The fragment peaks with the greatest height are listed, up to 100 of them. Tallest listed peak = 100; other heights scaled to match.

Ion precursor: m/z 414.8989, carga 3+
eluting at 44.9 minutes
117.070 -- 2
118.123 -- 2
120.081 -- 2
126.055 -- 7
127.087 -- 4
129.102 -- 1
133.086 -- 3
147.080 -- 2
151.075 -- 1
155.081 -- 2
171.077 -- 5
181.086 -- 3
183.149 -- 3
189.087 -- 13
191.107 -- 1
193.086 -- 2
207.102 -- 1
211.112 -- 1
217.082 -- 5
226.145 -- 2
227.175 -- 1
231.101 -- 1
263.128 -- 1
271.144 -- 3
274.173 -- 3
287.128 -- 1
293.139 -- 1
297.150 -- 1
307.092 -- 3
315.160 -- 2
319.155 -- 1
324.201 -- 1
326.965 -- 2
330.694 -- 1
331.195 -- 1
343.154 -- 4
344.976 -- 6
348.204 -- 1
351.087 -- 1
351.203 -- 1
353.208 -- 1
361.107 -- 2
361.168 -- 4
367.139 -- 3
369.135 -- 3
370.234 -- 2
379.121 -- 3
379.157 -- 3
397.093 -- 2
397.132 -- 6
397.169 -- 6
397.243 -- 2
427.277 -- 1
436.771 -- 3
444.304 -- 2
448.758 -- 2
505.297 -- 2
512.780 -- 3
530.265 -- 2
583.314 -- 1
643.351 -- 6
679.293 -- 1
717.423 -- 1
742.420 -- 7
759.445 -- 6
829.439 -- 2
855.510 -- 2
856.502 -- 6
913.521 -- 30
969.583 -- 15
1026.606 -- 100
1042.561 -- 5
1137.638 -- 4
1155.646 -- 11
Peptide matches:
  SEGPIVSERRL (99%)
Modified residues: none
Molecular formula: C52H91N17O18
Monoisotopic mass: 1241.6728 Da
Error: +1.7 ppm
Backbone bonds with an ion: 7 of 10
Source protein: Protein ELYS (AHCTF1, Q8WYP5)
Neutral mass: 1241.675 Da
Annotation:
y3+ +RRL: 444.304
y5++ +SE: 330.694
y6+ +V: 759.445
y7++ +I: 436.771
y8+ +P: 969.583
y9+ +G: 1026.606
y10+ +E: 1155.646
b2+ +SE: 217.082
b6+: 583.314
y3-NH3+: 427.277
y5-NH3+: 643.351
y6-NH3+: 742.420
y7-NH3+: 855.510
y9-NH3++: 505.297
y10-H2O+: 1137.638
a2+: 189.087
GP-CO internal: 127.087
GP internal: 155.081
PIVS internal: 397.243

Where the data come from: The sample was sourced from Homo sapiens. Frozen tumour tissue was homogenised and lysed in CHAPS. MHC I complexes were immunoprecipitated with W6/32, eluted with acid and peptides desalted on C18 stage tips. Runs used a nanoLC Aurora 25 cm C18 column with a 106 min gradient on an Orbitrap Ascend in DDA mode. Experimental condition: material: primary tumor tissue (sigmoid colon); clinical group: colon adenocarcinoma; extract: HLA class I peptides (W6/32 immunoprecipitation). No protease step here; the peptides were measured undigested. MS/MS acquired on Orbitrap Ascend.